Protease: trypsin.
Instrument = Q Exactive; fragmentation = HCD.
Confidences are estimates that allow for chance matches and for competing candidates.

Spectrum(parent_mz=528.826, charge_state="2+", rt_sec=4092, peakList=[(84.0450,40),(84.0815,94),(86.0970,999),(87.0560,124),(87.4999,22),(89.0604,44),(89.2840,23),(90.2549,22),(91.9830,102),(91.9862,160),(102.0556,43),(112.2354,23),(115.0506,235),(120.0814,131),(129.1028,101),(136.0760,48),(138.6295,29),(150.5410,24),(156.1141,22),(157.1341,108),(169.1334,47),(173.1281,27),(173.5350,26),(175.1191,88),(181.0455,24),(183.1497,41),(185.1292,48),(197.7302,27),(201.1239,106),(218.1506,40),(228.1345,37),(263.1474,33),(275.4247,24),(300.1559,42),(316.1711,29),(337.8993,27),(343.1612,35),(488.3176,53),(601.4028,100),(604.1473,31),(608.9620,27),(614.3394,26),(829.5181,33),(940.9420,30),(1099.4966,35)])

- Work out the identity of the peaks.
  86.0970 -> immonium L/I; 87.0560 -> a(1); 115.0506 -> b(1); 173.1281 -> internal IS-CO; 175.1191 -> y(1); 201.1239 -> internal IS; 228.1345 -> b(2); 343.1612 -> b(3); 488.3176 -> y(4); 601.4028 -> y(5); 829.5181 -> y(7)

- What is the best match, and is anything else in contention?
  (+43.01)-ALDIIISLR
Reliability: 90%

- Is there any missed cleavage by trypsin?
  The peptide contains none.

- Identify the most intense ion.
  m/z 86.0970: immonium L/I, the immonium ion of leucine or isoleucine.

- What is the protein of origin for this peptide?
  Flagellar secretion chaperone FliS (fliS, A0A191W5D7), residues 59 to 67.